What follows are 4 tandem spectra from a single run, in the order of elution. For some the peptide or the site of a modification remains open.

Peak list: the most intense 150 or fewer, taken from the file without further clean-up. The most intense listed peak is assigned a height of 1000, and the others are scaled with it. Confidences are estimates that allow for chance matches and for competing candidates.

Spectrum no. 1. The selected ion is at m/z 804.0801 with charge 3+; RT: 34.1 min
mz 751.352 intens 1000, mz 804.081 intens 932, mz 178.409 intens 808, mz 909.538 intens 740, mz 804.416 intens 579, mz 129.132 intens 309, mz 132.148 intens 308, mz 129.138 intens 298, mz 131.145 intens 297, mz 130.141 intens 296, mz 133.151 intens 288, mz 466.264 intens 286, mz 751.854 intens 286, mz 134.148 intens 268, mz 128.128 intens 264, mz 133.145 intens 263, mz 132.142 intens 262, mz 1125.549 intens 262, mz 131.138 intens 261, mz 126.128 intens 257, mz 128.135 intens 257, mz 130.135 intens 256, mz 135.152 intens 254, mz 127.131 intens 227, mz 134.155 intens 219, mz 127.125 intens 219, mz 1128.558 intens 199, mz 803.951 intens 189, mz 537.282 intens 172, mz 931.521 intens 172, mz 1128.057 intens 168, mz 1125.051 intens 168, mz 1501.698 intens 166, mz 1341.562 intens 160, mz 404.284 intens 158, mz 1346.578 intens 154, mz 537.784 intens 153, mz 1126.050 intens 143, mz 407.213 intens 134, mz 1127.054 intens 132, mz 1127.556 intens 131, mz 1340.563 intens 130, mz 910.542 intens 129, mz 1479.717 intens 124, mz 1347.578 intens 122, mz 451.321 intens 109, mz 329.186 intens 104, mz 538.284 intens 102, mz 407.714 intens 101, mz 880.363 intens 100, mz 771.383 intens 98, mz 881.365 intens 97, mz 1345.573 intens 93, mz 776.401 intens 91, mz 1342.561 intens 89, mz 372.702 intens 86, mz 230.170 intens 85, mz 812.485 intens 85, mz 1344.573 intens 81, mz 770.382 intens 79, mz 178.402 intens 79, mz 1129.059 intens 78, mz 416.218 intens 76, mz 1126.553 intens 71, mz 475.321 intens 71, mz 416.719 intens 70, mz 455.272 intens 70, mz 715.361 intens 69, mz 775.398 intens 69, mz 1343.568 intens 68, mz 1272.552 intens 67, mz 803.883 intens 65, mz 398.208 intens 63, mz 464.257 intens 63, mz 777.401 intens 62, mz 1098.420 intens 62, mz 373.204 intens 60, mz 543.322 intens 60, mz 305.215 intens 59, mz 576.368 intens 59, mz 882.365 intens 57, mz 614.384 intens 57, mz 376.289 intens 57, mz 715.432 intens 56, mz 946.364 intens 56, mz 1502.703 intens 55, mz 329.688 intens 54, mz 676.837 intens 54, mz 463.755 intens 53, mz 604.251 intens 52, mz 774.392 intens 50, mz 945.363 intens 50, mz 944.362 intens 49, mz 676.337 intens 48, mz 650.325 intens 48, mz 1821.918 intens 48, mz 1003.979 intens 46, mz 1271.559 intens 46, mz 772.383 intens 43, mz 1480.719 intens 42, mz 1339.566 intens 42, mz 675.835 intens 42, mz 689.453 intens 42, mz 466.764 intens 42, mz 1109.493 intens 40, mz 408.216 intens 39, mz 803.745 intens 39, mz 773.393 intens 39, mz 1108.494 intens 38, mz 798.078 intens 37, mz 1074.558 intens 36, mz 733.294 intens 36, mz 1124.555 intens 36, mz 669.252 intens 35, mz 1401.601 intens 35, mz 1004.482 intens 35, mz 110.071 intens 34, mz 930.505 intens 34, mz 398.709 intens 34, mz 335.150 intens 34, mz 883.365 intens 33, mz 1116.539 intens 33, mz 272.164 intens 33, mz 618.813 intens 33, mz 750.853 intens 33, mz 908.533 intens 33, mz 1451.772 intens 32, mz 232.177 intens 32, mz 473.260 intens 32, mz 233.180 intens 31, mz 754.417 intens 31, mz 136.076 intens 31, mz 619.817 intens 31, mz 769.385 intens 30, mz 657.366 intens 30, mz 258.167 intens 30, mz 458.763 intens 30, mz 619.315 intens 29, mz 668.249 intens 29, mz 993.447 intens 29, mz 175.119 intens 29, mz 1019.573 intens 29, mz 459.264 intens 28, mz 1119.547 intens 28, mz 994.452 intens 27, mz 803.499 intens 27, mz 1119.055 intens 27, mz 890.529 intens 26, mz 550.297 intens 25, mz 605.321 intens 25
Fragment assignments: 126.13: reporter, 127.13: reporter, 127.13: reporter, 128.13: reporter, 128.14: reporter, 129.13: reporter, 129.14: reporter, 130.14: reporter, 130.14: reporter, 131.14: reporter, 131.15: reporter, 132.14: reporter, 132.15: reporter, 133.15: reporter, 133.15: reporter, 134.15: reporter, 134.16: reporter, 135.15: reporter, 136.08: imm Y, 305.22: tag ion, 376.29: a1, 404.28: b1, 451.32: y1, 455.27: y5^2, 475.32: b2, 576.37: b3, 614.38: y2, 689.45: b4, 715.43: y3, 798.08: prec-H2O^3, 804.08: prec^3, 804.42: prec^3 iso1, 812.49: y4, 890.53: b6, 909.54: y5, 910.54: y5 iso1, 1003.98: y15^2, 1004.48: y15^2 iso1, 1019.57: b7, 1501.70: b11, 1502.70: b11 iso1
Top hit: [+304.2071]-VATLNSEEESDPPTYK[+304.2071] plus a sodium ion in place of a proton (+21.982 Da), site not determined [fairly confident, 90%]
From protein: Vigilin (HDLBP, Q00341); Precursor neutral mass: 2409.218 Da

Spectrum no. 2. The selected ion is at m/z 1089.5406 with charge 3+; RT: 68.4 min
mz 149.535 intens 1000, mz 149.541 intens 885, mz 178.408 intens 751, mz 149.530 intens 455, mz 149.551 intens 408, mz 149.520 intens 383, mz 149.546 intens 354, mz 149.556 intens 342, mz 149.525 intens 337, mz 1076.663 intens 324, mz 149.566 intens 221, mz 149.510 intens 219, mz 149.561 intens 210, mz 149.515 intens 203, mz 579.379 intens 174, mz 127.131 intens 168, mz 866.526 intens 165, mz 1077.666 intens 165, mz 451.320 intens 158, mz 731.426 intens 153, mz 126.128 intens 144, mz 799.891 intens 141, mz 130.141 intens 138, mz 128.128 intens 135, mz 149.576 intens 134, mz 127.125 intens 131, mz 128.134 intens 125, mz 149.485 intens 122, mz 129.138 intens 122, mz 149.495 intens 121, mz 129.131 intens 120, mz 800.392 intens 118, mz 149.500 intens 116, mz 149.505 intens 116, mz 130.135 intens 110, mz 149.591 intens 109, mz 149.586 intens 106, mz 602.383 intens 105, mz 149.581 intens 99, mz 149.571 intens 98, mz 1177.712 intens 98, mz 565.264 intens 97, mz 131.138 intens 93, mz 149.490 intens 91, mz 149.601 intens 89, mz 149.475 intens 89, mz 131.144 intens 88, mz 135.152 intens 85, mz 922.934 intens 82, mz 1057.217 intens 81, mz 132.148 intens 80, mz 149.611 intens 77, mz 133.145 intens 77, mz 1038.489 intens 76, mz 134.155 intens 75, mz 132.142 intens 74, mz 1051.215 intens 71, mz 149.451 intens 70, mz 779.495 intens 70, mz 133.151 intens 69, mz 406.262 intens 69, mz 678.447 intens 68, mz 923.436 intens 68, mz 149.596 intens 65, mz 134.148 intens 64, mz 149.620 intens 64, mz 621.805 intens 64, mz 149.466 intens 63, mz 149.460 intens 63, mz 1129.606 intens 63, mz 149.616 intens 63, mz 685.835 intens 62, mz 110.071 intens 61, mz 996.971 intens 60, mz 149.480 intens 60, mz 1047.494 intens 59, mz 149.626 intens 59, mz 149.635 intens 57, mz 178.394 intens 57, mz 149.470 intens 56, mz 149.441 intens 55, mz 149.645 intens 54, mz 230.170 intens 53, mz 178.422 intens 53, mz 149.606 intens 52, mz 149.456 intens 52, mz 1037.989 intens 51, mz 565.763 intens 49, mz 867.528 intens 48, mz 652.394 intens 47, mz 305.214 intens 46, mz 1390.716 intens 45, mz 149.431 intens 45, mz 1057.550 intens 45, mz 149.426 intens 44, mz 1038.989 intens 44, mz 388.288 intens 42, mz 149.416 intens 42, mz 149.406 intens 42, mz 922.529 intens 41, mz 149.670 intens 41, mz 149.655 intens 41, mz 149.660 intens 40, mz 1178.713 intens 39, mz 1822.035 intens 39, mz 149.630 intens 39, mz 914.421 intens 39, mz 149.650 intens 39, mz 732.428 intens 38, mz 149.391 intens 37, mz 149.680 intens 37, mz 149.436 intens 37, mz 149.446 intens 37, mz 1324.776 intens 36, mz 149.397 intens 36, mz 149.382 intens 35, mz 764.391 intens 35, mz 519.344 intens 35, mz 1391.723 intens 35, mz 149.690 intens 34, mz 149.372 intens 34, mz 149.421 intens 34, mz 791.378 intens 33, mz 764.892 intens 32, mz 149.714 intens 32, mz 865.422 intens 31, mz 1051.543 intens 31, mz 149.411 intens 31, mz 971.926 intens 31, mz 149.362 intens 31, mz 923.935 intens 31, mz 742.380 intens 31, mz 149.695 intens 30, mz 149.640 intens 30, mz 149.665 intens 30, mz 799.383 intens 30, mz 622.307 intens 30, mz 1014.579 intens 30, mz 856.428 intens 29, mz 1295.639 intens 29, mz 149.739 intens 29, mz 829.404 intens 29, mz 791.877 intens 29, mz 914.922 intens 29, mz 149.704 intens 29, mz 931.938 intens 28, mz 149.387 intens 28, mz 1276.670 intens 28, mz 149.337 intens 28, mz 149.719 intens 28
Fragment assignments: 110.07: imm H, 126.13: reporter, 127.13: reporter, 127.13: reporter, 128.13: reporter, 128.13: reporter, 129.13: reporter, 129.14: reporter, 130.14: reporter, 130.14: reporter, 131.14: reporter, 131.14: reporter, 132.14: reporter, 132.15: reporter, 133.15: reporter, 133.15: reporter, 134.15: reporter, 134.16: reporter, 135.15: reporter, 305.21: tag ion, 406.26: b1, 451.32: y1, 519.34: b2, 579.38: y2, 602.38: b3-H3PO4, 678.45: y3, 731.43: b4-H3PO4, 732.43: b4-H3PO4 iso1, 764.39: b11-H3PO4^2, 764.89: b11-H3PO4^2 iso1, 779.50: y4, 829.40: b4, 856.43: y20^3, 865.42: b13-H3PO4^2, 866.53: y5, 867.53: y5 iso1, 922.93: b14-H3PO4^2, 923.44: b14-H3PO4^2 iso1, 923.94: b14-H3PO4^2 iso2, 971.93: b14^2, 1014.58: b7-H3PO4, 1076.66: y7, 1077.67: y7 iso1, 1129.61: b8-H3PO4, 1177.71: y8, 1178.71: y8 iso1, 1276.67: b9-H3PO4, 1295.64: b21-H3PO4^2, 1324.78: y9, 1390.72: b10-H3PO4, 1391.72: b10-H3PO4 iso1
Top hit: [+304.2071]-TLT[+79.9663]EPSVDFNHSDDFTPISTVQK[+304.2071] [leaning, 70%]; alternatively [+304.2071]-TLTEPS[+79.9663]VDFNHSDDFTPISTVQK[+304.2071] [doubtful, 25%]
The peaks do not settle the modification site.
From protein: Rapamycin-insensitive companion of mTOR (RICTOR, Q6R327); Precursor neutral mass: 3265.600 Da

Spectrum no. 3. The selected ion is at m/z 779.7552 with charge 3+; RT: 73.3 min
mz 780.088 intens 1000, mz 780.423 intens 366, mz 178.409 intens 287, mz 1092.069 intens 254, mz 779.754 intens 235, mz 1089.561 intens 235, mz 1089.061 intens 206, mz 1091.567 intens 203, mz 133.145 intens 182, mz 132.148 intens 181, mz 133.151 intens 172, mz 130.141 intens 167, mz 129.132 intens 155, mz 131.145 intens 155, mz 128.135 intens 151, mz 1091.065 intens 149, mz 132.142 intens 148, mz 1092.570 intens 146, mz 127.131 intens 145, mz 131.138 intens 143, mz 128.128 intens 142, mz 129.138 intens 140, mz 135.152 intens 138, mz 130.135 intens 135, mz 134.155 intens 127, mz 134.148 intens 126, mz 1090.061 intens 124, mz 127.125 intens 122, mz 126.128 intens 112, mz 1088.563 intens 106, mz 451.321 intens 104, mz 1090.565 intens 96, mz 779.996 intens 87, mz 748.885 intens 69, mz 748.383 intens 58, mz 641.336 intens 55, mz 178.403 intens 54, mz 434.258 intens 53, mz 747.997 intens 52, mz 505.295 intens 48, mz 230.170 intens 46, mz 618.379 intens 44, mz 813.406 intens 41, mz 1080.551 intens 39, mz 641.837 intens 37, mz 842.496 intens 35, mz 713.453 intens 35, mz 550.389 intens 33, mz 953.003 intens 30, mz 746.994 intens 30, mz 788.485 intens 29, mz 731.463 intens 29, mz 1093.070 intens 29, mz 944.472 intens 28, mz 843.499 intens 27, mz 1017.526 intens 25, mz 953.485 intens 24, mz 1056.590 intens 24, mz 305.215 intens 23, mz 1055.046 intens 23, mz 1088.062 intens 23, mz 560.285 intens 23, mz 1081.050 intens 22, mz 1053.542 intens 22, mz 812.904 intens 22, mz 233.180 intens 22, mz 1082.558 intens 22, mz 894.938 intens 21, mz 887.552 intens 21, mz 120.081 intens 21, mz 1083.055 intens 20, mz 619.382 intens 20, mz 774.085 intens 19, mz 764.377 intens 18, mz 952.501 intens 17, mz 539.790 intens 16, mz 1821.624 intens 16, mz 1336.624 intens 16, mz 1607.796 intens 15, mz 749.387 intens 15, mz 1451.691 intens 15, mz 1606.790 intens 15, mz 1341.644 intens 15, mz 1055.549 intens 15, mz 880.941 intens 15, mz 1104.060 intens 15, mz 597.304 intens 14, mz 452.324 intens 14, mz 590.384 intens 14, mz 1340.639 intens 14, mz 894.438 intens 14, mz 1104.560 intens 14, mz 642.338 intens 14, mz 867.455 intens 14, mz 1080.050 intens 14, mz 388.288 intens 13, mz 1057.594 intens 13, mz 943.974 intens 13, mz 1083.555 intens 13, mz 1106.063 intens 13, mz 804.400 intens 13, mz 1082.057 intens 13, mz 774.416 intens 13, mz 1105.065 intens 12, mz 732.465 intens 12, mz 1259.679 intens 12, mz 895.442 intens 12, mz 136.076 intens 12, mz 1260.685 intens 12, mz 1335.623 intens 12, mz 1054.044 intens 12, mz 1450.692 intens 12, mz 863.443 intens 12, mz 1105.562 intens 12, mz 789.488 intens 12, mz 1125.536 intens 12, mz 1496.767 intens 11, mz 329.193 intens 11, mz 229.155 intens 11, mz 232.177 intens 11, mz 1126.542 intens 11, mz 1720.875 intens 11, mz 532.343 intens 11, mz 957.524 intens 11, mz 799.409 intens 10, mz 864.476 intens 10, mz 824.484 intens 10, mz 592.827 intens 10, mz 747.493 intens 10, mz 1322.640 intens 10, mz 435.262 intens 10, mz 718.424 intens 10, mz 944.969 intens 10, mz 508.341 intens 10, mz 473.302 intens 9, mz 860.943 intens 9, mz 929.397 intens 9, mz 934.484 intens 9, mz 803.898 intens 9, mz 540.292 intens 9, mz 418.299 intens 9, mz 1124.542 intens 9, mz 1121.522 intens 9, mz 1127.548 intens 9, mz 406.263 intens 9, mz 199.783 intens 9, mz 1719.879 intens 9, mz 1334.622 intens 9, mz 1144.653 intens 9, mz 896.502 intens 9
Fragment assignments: 126.13: reporter, 127.13: reporter, 127.13: reporter, 128.13: reporter, 128.14: reporter, 129.13: reporter, 129.14: reporter, 130.14: reporter, 130.14: reporter, 131.14: reporter, 131.15: reporter, 132.14: reporter, 132.15: reporter, 133.15: reporter, 133.15: reporter, 134.15: reporter, 134.16: reporter, 135.15: reporter, 136.08: imm Y, 305.22: tag ion, 406.26: a1, 434.26: b1, 435.26: b1 iso1, 451.32: y1, 452.32: y1 iso1, 505.30: b2, 550.39: y2, 590.38: a3, 597.30: y7^2, 618.38: b3, 619.38: b3 iso1, 713.45: y3, 731.46: b4, 732.47: b4 iso1, 774.09: prec-NH3^3, 774.42: prec-NH3^3 iso1, 779.75: prec^3, 788.49: b5, 789.49: b5 iso1, 803.90: y11^2, 804.40: y11^2 iso1, 824.48: y4-H2O, 842.50: y4, 843.50: y4 iso1, 887.55: b6, 952.50: y14^2, 953.00: y14^2 iso1, 957.52: y5, 1056.59: y6, 1057.59: y6 iso1, 1144.65: b8, 1322.64: y8, 1450.69: y9, 1451.69: y9 iso1, 1606.79: y11, 1607.80: y11 iso1, 1719.88: y12, 1720.88: y12 iso1
Top hit: [+304.2071]-EALLGVQEDVDEYVK[+304.2071] with a sodium ion in place of a proton (+21.982 Da) (unlocalised) [fairly confident, 90%]
From protein: Reticulocalbin-2 (RCN2, Q14257); Precursor neutral mass: 2336.244 Da

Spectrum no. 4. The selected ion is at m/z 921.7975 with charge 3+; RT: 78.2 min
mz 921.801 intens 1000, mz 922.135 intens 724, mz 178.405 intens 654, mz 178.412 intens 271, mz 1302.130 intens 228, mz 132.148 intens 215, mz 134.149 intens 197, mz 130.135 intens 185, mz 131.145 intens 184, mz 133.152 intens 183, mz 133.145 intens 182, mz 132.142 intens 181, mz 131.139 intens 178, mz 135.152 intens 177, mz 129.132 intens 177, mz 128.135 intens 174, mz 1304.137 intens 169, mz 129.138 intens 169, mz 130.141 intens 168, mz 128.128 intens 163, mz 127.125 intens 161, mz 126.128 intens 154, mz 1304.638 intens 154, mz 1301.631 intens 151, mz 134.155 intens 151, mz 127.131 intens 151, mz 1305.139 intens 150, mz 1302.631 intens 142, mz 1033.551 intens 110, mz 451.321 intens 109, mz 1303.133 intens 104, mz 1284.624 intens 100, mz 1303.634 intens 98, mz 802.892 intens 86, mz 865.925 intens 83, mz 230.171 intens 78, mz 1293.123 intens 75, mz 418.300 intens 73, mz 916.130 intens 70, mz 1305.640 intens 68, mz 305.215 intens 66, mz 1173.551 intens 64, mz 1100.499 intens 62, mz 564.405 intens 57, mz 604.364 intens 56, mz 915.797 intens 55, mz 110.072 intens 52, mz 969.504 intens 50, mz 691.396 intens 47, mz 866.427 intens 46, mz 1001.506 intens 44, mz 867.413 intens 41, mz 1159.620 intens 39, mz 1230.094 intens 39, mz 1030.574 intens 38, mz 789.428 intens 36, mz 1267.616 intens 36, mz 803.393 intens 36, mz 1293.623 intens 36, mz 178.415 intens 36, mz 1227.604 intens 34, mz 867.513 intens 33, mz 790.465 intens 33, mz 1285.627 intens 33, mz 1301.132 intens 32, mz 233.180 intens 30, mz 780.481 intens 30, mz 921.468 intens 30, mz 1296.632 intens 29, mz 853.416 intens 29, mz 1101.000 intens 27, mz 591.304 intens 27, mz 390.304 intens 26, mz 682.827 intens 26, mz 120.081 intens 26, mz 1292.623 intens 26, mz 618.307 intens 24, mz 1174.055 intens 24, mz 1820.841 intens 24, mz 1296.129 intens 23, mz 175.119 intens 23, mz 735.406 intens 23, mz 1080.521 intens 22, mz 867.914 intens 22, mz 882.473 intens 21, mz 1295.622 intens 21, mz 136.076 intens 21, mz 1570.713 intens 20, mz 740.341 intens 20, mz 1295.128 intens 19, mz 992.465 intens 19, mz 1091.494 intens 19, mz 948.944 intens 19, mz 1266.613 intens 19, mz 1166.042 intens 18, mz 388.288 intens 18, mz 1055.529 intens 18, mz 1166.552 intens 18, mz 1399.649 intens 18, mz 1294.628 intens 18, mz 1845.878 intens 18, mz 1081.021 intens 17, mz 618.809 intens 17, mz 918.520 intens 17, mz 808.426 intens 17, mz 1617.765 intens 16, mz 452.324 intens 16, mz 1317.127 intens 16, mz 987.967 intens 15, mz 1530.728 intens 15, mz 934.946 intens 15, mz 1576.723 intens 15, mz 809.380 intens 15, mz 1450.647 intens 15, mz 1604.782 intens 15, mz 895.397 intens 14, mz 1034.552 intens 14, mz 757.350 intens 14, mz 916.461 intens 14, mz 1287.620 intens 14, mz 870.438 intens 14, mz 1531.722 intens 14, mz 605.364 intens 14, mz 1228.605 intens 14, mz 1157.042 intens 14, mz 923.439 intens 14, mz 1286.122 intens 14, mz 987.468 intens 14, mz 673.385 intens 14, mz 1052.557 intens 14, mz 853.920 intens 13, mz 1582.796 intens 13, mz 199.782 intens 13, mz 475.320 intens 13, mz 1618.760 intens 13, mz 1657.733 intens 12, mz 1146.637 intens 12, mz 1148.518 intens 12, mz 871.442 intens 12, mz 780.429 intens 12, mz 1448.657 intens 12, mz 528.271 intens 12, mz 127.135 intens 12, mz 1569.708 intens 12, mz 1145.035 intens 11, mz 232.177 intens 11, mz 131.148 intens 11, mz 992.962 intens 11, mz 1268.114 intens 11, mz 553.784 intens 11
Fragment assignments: 120.08: imm F, 126.13: reporter, 127.13: reporter, 127.13: reporter, 127.14: reporter, 128.13: reporter, 128.14: reporter, 129.13: reporter, 129.14: reporter, 130.14: reporter, 130.14: reporter, 131.14: reporter, 131.15: reporter, 131.15: reporter, 132.14: reporter, 132.15: reporter, 133.15: reporter, 133.15: reporter, 134.15: reporter, 134.16: reporter, 135.15: reporter, 136.08: imm Y, 305.22: tag ion, 390.30: a1, 418.30: b1, 451.32: y1, 452.32: y1 iso1, 475.32: b2, 564.41: y2, 591.30: y7^2, 604.36: b3, 605.36: b3 iso1, 673.39: b4-H2O, 691.40: b4, 757.35: y10-NH3^2, 780.48: y4, 790.47: b5, 809.38: y11^2, 865.93: y12^2, 866.43: y12^2 iso1, 867.51: y5, 915.80: prec-H2O^3, 916.13: prec-H2O^3 iso1, 916.46: prec-H2O^3 iso2, 918.52: b6, 921.80: prec^3, 922.14: prec^3 iso1, 923.44: y13^2, 987.47: y14^2, 987.97: y14^2 iso1, 1030.57: y6, 1033.55: b7, 1034.55: b7 iso1, 1080.52: y16^2, 1081.02: y16^2 iso1, 1145.04: y17^2, 1146.64: b8, 1173.55: y18^2, 1174.06: y18^2 iso1, 1530.73: y10, 1531.72: y10 iso1, 1582.80: b12, 1617.77: y11, 1618.76: y11 iso1, 1845.88: y13
Top hit: [+304.2071]-LGESVQDLSSFDEYSSELK[+304.2071] plus a sodium ion in place of a proton (+21.982 Da), site not determined [fairly confident, 90%]
From protein: V-type proton ATPase subunit H (ATP6V1H, Q9UI12); Precursor neutral mass: 2762.371 Da

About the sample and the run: This one is from Homo sapiens. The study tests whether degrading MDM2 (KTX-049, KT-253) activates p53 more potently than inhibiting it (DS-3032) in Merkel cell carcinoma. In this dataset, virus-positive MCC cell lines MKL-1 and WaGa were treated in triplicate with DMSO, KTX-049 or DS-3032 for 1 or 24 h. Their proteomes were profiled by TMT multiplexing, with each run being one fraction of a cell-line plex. The digest was prepared with trypsin. Precursors were fragmented using HCD; instrument: Orbitrap Fusion Lumos.